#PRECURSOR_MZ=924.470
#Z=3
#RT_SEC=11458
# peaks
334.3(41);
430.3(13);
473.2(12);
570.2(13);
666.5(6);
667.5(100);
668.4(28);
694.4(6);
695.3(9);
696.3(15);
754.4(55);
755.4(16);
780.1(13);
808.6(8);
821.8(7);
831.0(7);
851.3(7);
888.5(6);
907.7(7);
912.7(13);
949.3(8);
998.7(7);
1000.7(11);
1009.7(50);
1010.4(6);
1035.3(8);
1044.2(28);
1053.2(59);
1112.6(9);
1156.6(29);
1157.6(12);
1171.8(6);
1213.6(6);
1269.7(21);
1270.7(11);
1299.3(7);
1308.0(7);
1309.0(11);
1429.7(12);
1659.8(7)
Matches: unassigned
Observed mass: 2770.388 Da

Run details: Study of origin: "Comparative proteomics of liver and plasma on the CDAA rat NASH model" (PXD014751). Organism of origin: Rattus norvegicus. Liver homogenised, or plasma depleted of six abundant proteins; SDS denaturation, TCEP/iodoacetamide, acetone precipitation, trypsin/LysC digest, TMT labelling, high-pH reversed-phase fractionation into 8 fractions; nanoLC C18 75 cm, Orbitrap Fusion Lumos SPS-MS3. The sample: strain: Han Wistar (RjHan:WI); time: 12 weeks on diet; diet: CDAA and CSAA animals mixed in one TMT plex. Enzyme: trypsin. Fragmentation by CID; spectra measured on Orbitrap Fusion Lumos. Low-resolution MS/MS; allow 0.5 m/z on fragment masses.